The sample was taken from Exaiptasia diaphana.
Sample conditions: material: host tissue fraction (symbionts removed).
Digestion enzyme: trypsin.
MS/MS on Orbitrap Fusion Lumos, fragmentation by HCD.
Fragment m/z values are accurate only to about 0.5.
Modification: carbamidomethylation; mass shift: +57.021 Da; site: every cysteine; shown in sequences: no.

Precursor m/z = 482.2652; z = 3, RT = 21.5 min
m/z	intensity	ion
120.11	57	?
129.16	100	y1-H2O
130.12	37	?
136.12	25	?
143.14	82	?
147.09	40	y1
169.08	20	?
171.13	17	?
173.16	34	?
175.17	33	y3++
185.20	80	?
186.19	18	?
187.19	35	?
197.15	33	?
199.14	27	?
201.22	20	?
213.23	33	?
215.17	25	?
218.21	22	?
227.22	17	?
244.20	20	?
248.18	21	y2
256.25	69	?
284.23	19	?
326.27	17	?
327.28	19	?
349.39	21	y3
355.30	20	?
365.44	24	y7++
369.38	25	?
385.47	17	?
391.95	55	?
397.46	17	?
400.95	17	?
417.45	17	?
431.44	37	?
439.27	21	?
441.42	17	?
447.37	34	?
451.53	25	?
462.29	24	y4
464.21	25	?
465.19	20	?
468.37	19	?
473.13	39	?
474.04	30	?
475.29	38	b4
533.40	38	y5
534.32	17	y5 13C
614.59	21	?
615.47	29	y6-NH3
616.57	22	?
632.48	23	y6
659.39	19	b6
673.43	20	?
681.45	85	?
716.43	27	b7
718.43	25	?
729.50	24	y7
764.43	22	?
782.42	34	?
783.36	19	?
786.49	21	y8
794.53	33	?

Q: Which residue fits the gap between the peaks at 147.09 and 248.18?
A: Spacing 101.09 -> threonine (T), residue mass 101.05.

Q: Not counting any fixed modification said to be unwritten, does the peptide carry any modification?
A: No.

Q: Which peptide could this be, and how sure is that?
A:
1. KVSCPSGPVALTTK - confident, 99%